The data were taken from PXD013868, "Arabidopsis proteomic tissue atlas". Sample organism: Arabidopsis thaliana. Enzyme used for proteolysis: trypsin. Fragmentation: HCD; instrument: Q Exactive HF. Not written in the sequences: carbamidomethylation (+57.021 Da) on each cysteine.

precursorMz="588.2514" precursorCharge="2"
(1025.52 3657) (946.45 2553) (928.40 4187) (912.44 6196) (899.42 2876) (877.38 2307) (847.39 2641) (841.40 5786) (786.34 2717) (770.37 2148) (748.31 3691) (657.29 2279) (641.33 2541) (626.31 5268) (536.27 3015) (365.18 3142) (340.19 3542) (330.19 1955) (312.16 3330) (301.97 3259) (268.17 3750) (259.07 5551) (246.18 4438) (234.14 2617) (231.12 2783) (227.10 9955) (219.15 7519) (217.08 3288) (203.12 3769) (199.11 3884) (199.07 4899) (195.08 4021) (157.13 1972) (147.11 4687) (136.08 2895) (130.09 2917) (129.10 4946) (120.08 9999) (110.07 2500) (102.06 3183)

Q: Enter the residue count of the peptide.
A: Residue count: 9.

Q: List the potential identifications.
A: EM[Oxidation]LEEYMSK
P(correct): 99%

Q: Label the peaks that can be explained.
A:
147.11: y1
234.14: y2
365.18: y3
657.29: y5
786.34: y6
899.42: y7
129.10: y1-H2O
130.09: y1-NH3
259.07: b2-H2O
102.06: a1
136.08: Imm-Y

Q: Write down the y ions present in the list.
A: y1, y2, y3, y5, y6 and y7.

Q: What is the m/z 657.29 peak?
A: m/z: 657.29 | Ion: y5 | Description: the last 5 residues (EYMSK), charge 1+

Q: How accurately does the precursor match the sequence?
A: The mass error is -0.3 ppm, as the calculated m/z is 588.2516.